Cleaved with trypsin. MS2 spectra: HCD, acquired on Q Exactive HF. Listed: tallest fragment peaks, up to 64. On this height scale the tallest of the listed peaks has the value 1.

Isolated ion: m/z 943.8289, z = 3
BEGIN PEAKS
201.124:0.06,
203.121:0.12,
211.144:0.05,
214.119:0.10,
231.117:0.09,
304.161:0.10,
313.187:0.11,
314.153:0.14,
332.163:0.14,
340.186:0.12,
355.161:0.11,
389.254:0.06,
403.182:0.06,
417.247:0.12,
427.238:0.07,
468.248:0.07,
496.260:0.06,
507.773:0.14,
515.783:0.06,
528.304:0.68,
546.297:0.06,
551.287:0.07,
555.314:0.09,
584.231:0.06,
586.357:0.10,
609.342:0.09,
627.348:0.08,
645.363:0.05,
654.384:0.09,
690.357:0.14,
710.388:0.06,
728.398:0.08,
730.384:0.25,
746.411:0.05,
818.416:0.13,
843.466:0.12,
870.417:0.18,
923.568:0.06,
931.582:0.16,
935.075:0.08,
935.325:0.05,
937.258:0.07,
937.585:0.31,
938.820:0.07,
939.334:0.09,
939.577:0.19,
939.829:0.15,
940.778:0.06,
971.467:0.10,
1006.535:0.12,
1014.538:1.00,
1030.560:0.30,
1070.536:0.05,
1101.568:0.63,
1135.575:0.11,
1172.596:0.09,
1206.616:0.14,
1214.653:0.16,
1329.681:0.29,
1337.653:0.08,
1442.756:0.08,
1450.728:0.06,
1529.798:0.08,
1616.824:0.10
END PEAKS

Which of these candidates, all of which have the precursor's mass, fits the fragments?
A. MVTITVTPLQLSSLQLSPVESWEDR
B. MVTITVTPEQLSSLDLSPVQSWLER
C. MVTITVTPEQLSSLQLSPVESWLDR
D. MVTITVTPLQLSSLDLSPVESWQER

B, peptide MVTITVTPEQLSSLDLSPVQSWLER. Totals of matched b and y ions: 6 for A, 19 for B, 10 for C and 7 for D.

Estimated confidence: 0.99
Ion assignments:
  304.161 y2
  417.247 y3
  690.357 y5
  818.416 y6
  1014.538 y8
  507.773 y8++
  1101.568 y9
  551.287 y9++
  1214.653 y10
  1329.681 y11
  1442.756 y12
  1529.798 y13
  1616.824 y14
  231.117 b2
  332.163 b3
  546.297 b5
  645.363 b6
  746.411 b7
  843.466 b8
  314.153 b3-H2O
  427.238 b4-H2O
  627.348 b6-H2O
  728.398 b7-H2O
  203.121 a2
  201.124 int VT
  355.161 int PEQ
  403.182 int SSLD
  468.248 int PEQL
Probable second peptide in the scan: VNVIEVPNADADAALMAEYIGQQLER, 3+, precursor 943.81. Ions: b2 214.119, b3 313.187, b5 555.314, b6 654.384, y6 730.384, y8 1006.535, y9 1135.575, y10 1206.616, y11 1337.653, y12 1450.728